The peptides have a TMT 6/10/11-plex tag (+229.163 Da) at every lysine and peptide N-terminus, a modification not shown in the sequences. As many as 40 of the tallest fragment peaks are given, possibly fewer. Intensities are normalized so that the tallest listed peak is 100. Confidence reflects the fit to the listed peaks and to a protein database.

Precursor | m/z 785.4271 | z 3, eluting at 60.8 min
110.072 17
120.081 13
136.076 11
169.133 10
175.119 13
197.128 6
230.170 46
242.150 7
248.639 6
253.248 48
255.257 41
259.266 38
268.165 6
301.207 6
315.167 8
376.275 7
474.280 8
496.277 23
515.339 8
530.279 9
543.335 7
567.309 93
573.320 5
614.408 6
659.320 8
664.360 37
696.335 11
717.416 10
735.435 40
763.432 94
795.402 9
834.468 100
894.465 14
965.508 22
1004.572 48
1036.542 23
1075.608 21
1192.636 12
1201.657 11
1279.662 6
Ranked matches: {"EHAPVALGASGVAAVVAESYAR": 0.99}
Mods: only the fixed ones; Calculated monoisotopic mass: 2353.2593 Da; Error: +0.1 ppm; Intensity explained: 77%; Cleavages seen: 15 of 21; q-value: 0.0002; Protein: 3-isopropylmalate dehydratase (KIW84_077062, A0A9D5A355); Location: 148-169; Measured neutral mass: 2353.259 Da; Order not shown by the fragments: E1-H2, G11-V12, A17-A21
Fragment assignments:
110.072 17 imm H
120.081 13 unknown
136.076 11 imm Y
169.133 10 int PV-CO
175.119 13 y1
197.128 6 int PV
230.170 46 tag ion
242.150 7 int ALG
248.639 6 b2++
253.248 48 unknown
255.257 41 unknown
259.266 38 unknown
268.165 6 int APV
301.207 6 unknown
315.167 8 int ASGV
376.275 7 unknown
474.280 8 b7++
496.277 23 b2
515.339 8 unknown
530.279 9 unknown
543.335 7 unknown
567.309 93 b3
573.320 5 unknown
614.408 6 unknown
659.320 8 unknown
664.360 37 b4
696.335 11 y6
717.416 10 unknown
735.435 40 a5
763.432 94 b5
795.402 9 y7
834.468 100 b6
894.465 14 y8
965.508 22 y9
1004.572 48 b8
1036.542 23 y10
1075.608 21 b9
1192.636 12 y12
1201.657 11 b11-H2O
1279.662 6 y13

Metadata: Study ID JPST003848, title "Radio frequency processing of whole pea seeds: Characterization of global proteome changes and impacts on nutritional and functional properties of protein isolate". Species sampled: Lathyrus oleraceus subsp. oleraceus. Experimental condition: material: seed protein isolate. The protein sample was treated with trypsin for digestion. For these measurements the instrument was Q Exactive.